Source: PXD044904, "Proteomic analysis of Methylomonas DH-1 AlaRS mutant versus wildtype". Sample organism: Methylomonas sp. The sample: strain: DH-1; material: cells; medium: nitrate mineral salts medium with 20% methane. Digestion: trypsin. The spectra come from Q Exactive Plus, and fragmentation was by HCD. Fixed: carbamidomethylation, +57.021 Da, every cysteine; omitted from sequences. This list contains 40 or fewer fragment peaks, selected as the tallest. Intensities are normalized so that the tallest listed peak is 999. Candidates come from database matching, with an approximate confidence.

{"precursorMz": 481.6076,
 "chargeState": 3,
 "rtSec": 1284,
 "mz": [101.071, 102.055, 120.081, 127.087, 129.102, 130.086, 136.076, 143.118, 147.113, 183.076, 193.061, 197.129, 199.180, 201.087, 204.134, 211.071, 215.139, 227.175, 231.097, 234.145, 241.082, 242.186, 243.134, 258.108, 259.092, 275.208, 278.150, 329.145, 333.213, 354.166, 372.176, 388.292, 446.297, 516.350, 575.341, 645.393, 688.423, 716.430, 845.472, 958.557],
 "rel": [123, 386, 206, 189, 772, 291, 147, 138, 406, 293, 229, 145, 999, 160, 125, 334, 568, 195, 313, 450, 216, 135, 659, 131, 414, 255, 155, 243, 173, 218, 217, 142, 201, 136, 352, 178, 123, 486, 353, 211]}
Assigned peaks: Q immonium (101.07); E immonium (102.06); y1-H2O (129.10); y1-NH3 (130.09); y1 (147.11); a2 (199.18); b2 (227.18); y2 (275.21); int AEQ (329.15); int IEE-H2O (354.17); int IEE (372.18); y3 (388.29); y4 (516.35); y5 (645.39); y6 (716.43); y7 (845.47); y8 (958.56)
Leading candidate: IIEELEAEQLKK
Match confidence: 99%
PTMs: none
Error: -1.3 ppm
Precursor neutral mass: 1441.801 Da
Residues the ladder does not order: none